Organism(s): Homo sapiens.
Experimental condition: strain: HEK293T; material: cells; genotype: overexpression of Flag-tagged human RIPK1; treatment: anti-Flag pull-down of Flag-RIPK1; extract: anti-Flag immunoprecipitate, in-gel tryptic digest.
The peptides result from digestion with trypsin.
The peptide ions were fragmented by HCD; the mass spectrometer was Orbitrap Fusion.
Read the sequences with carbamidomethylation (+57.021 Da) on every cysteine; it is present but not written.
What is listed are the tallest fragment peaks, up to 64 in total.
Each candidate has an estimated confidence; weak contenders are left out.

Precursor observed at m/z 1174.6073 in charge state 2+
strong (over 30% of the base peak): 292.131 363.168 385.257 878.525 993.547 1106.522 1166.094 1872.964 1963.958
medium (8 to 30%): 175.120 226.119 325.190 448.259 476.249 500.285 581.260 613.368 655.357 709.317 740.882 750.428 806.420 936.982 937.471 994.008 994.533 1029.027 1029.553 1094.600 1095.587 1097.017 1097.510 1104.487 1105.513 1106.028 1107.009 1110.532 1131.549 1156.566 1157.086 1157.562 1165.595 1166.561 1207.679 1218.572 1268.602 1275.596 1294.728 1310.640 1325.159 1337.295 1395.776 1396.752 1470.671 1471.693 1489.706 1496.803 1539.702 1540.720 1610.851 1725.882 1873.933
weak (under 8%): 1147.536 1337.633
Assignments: 385.26 [y_3]; 878.53 [y_7]; 363.17 [b_3]; 292.13 [b_2]; 1166.09 [parent-17^2]; 993.55 [y_8]; 1872.96 [y_16]; 1963.96 [b_17]; 750.43 [y_6]; 1094.60 [y_9]; 1610.85 [y_14]; 1725.88 [y_15]; 1395.78 [y_12]; 1165.60 [parent-18^2]; 175.12 [y_1]; 1294.73 [y_11]; 1470.67 [b_13]; 1029.03 [y_18^2]; 1496.80 [y_13]; 1207.68 [y_10]; 936.98 [y_16^2]; 613.37 [y_5]; 500.29 [y_4]; 476.25 [b_4]; 448.26 [a_4]; 1337.63 [b_12-18]
Proposed sequence: YQAIFDNTTSLTDKHLDPIR (almost certain, 99%)
Intensity explained: 58% | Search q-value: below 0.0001 | Source protein: Receptor-interacting serine/threonine-protein kinase 1 (RIPK1, Q13546) | Location: 572-591 | Taxon: Homo sapiens